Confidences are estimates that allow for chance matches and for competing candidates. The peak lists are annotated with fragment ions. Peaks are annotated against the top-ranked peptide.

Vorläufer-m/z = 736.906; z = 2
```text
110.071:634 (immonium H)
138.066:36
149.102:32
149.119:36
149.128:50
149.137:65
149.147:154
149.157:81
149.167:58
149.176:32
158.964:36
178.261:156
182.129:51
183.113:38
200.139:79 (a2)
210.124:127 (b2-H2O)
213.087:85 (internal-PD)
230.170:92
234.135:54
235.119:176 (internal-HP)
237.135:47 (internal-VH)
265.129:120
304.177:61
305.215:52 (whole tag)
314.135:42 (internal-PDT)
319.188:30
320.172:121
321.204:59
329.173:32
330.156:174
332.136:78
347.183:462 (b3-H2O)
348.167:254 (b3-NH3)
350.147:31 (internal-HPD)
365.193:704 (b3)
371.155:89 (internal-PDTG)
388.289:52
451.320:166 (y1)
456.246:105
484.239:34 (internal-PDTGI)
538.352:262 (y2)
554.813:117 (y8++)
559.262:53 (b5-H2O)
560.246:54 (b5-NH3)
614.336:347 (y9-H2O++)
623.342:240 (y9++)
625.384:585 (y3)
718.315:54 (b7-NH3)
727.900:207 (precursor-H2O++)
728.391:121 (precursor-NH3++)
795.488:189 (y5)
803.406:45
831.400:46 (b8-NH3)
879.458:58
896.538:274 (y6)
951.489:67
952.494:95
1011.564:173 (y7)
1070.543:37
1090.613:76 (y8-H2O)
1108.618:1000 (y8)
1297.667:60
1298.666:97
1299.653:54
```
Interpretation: QVHPDTGISSK(tmtpro)
Assignment confidence: 0.99
Modified residues: a TMTpro tag on K11 | Monoisotopic mass: 1471.7955 Da | Matched intensity: 75% | Bond coverage: 8 of 10 | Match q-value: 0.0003 | Neutral mass: 1471.797 Da

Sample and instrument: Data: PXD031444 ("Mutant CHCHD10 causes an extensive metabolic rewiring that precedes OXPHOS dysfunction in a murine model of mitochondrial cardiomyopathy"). The sample is from Mus musculus. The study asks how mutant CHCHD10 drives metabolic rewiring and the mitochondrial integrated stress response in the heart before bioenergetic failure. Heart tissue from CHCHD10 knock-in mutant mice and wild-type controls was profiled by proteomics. Conditions of this sample: material: heart. Protease for the digest: trypsin. Spectra were recorded on Orbitrap Fusion Lumos using HCD fragmentation.